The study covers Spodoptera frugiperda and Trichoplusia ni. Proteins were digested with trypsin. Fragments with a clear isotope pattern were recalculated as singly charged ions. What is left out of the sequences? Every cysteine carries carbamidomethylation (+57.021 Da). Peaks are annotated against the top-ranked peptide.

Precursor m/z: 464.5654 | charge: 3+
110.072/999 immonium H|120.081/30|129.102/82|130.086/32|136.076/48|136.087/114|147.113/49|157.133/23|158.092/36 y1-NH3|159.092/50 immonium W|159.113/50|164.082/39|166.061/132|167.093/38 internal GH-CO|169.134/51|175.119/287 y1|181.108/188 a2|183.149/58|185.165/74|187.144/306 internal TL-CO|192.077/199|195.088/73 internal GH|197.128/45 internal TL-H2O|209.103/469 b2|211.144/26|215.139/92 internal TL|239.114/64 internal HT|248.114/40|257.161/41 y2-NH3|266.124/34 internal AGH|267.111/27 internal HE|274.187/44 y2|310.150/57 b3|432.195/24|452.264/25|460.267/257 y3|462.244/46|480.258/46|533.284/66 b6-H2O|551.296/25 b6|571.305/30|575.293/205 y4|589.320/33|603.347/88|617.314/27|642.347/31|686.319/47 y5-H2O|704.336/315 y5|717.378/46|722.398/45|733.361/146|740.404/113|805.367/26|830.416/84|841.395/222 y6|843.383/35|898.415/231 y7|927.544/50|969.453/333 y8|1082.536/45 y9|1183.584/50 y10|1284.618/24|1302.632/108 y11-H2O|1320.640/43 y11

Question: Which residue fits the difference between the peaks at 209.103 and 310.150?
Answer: Difference 101.047, in line with threonine (T) (residue mass 101.048).

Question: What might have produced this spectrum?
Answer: {"AHTLAGHEDWVR": "99%"}

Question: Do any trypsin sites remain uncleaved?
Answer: Zero missed sites.

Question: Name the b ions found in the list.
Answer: b2, b3 and b6.

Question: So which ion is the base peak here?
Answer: Identity of m/z 110.072: immonium H - the immonium ion of histidine.

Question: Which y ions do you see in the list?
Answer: y1, y2, y3, y4, y5, y6, y7, y8, y9, y10 and y11.